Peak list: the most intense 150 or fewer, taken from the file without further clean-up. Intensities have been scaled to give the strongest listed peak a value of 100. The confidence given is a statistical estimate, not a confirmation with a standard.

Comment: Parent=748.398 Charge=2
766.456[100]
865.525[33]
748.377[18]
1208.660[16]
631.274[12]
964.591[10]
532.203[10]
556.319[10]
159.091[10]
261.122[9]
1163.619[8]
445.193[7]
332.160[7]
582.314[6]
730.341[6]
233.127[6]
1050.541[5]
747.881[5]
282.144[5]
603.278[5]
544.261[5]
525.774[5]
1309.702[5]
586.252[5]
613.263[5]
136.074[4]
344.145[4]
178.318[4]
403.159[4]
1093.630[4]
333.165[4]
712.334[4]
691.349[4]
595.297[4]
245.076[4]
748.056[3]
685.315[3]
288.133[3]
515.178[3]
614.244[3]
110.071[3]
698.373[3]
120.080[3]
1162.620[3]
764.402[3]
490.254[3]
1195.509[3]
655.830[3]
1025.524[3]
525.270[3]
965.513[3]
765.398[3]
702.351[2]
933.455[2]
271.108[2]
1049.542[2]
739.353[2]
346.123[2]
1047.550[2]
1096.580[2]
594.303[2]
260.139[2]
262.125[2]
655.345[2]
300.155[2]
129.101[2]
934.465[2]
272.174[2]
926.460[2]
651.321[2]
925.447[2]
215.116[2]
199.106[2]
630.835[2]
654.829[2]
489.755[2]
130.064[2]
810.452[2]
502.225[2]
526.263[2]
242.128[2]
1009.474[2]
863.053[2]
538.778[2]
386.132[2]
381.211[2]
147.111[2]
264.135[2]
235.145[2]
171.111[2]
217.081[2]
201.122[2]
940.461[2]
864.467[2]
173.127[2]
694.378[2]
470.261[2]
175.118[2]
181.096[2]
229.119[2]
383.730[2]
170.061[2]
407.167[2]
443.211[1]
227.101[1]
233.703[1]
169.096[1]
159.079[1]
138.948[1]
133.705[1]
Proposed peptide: WTDEVVPLPNLGR (65%); or WTDEVVPIPNLGR (30%)
Precursor neutral mass: 1494.781 Da
Annotation, assuming the first:
* 159.09 = imm(W)
* 171.11 = internal LG
* 175.12 = y1
* 201.12 = internal EV-CO
* 215.12 = y2-NH3
* 217.08 = internal TD
* 229.12 = internal EV
* 245.08 = internal DE
* 260.14 = a2
* 288.13 = b2
* 344.15 = internal DEV
* 346.12 = internal TDE
* 383.73 = y7 2+
* 403.16 = b3
* 443.21 = internal DEVV
* 445.19 = internal TDEV
* 532.20 = b4
* 556.32 = y5
* 603.28 = a5
* 613.26 = b5-H2O
* 631.27 = b5
* 712.33 = b6-H2O
* 730.34 = b6
* 766.46 = y7
* 865.53 = y8
* 964.59 = y9
* 1093.63 = y10
* 1208.66 = y11
* 1309.70 = y12

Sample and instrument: The study covers Yarrowia lipolytica and Rhodotorula toruloides. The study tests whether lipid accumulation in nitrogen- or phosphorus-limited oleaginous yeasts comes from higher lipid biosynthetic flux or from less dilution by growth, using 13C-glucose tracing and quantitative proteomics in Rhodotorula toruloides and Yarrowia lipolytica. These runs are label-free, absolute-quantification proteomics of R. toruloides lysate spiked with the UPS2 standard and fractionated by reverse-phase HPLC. The sample: strain: IFO0880; material: cells; method: label-free data-dependent acquisition, Orbitrap Fusion Lumos. Protease for the digest: trypsin. Peptides were fragmented with HCD.